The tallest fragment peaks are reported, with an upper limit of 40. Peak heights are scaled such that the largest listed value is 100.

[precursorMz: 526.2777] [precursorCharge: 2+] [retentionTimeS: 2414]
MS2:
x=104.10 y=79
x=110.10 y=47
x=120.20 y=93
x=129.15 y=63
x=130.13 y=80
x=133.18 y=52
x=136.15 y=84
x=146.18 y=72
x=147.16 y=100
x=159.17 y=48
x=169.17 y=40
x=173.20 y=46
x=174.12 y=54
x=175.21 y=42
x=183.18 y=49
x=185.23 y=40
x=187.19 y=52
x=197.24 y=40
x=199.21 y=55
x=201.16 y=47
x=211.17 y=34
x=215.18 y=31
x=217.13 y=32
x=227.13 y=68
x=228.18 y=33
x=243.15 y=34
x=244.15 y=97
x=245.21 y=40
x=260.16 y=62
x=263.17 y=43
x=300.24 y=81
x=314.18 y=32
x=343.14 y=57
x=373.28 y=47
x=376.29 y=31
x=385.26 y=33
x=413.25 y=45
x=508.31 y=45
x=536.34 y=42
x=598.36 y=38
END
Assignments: 147.16 = y1, 260.16 = y2, 373.28 = y3, 536.34 = y4, 174.12 = b1, 146.18 = a1, 104.10 = imm. M, 136.15 = imm. Y
Best match: (ac)-MDQVYLLK
Certainty: 99%
Modifications: acetylation on the N-terminus | Molecular formula: C48H78N10O14S | Explained intensity: 26% | Observed mass: 1050.541 Da | Residues the ladder does not order: D2-V4

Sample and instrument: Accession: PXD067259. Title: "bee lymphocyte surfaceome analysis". The biological material was derived from Apis mellifera. Experimental condition: material: hemocytes; extract: cell-surface tryptic shaving peptides. Protease: trypsin. Setup: Orbitrap Exploris 240, HCD. Fragments were measured at unit resolution, so match them within 0.5 m/z.